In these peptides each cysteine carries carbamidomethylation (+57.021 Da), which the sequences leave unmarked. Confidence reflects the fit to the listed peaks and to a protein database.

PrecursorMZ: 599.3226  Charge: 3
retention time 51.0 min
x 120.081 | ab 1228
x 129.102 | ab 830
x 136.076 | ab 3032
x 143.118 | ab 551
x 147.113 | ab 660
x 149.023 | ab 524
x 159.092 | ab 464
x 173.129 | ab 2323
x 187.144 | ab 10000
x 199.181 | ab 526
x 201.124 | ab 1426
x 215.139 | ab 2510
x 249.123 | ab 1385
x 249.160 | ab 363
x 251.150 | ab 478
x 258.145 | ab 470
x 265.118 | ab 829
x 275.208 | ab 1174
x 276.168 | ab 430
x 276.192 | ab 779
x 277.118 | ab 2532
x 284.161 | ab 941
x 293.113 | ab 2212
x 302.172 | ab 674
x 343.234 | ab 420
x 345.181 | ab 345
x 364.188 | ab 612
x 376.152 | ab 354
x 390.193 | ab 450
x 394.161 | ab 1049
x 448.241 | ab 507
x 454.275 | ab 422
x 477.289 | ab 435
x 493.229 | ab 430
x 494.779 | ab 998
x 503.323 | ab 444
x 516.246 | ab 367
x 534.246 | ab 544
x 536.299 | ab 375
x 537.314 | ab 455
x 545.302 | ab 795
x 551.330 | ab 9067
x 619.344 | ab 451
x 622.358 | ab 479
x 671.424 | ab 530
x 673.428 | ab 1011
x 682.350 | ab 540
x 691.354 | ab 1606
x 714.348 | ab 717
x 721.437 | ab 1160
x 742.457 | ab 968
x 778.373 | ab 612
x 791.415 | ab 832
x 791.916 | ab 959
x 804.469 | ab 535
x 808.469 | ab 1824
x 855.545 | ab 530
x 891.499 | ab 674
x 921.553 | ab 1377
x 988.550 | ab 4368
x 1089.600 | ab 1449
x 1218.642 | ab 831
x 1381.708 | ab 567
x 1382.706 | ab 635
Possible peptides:
- TLSIYETPSMGLLDKK (firm)
Molecular formula: C80H134N18O26S | Calculated monoisotopic mass: 1794.9437 Da | Explained intensity: 59% | Protein match: Eukaryotic translation initiation factor 3 subunit B (EIF3B, P55884) | Residues: 445-460 | Observed mass: 1794.946 Da | Order taken from the database: T1-L2, G11-L12, L13-D14
Matched peaks:
ion	m/z
y1-H2O	129.102
immonium Y	136.076
y1	147.113
LS-CO internal	173.129
a2	187.144
LS internal	201.124
b2	215.139
YE-CO internal	265.118
y2	275.208
b3-H2O	284.161
YE internal	293.113
b3	302.172
SIY internal	364.188
YET-H2O internal	376.152
YET internal	394.161
SIYE internal	493.229
y9^2	494.779
y4	503.323
y10-H2O^2	536.299
y10^2	545.302
y6	673.428
y12-H2O^2	682.350
y12^2	691.354
y14^2	791.415
y14^2 iso1	791.916
y7	804.469
y8	891.499
y9	988.550
y10	1089.600
y11	1218.642
y12	1381.708
y12 iso1	1382.706

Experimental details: Sample organism: Homo sapiens. Fragmentation technique: HCD.